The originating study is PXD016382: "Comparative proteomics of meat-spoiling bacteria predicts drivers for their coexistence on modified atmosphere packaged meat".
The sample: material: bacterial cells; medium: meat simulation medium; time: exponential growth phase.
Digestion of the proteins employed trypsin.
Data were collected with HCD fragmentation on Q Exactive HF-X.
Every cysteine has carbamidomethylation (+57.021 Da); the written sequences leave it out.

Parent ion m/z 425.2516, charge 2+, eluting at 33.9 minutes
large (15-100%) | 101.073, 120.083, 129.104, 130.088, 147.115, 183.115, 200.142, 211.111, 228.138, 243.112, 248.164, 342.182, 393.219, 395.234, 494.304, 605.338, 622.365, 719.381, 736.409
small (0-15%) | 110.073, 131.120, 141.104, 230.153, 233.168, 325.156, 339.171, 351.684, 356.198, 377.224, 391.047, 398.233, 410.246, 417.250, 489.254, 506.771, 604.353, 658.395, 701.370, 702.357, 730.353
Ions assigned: y1+ at 147.115, y2+ at 248.164, y3+ at 395.234, y4+ at 494.304, y5+ at 622.365, y6+ at 736.409, b2+ at 228.138, b3+ at 356.198, y1-H2O+ at 129.104, y1-NH3+ at 130.088, y2-H2O+ at 230.153, y3-H2O+ at 377.224, y5-H2O+ at 604.353, y5-NH3+ at 605.338, y6-NH3+ at 719.381, b2-NH3+ at 211.111, b3-NH3+ at 339.171, a2+ at 200.142, NQ internal at 243.112, NQV internal at 342.182, NQVF internal at 489.254, Imm-Q at 101.073, Imm-F at 120.083
Best candidate: LNQVFTK
Conf.: confident
Mods: none
Elemental formula: C39H64N10O11
Matched intensity: 82%
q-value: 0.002
From protein: Translation initiation factor IF-2 (infB, A0AAW9JZQ6)
Protein positions: 46-52
Observed mass: 848.489 Da